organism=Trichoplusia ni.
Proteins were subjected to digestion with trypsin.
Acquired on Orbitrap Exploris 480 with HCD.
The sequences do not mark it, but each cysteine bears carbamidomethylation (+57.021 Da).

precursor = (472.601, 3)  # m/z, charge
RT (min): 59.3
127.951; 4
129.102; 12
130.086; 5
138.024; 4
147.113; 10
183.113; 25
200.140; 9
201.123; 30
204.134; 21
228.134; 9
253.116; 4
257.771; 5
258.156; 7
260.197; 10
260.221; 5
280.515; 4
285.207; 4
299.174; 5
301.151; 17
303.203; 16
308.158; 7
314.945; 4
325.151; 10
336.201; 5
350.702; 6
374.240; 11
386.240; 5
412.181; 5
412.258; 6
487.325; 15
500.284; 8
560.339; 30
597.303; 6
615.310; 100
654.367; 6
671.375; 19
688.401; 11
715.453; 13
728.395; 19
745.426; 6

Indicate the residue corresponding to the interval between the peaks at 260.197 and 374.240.
Difference 114.043, in line with asparagine (N) (residue mass 114.043).

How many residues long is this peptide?
The peptide is 12 residues long.

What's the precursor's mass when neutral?
It comes to 1414.781 Da, via (m/z − 1.00728) × 3.

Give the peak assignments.
615.310: b5
560.339: y5
671.375: y6-NH3
728.395: b6
301.151: int. SVN
129.102: y1-H2O
688.401: y6
374.240: y3
260.197: y2
147.113: y1
228.134: int. NL
200.140: int. NL-CO
500.284: b4
258.156: b2
308.158: b5 2+
597.303: b5-H2O
130.086: y1-NH3

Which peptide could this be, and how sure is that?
{"TRLEDLQSVNLK": "high, 99%"}

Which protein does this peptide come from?
Chromosome-associated kinesin KIF4 isoform X1 (LOC113498753, A0A7E5W251), residues 474 to 485.

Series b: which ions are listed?
b2, b4, b5 and b6.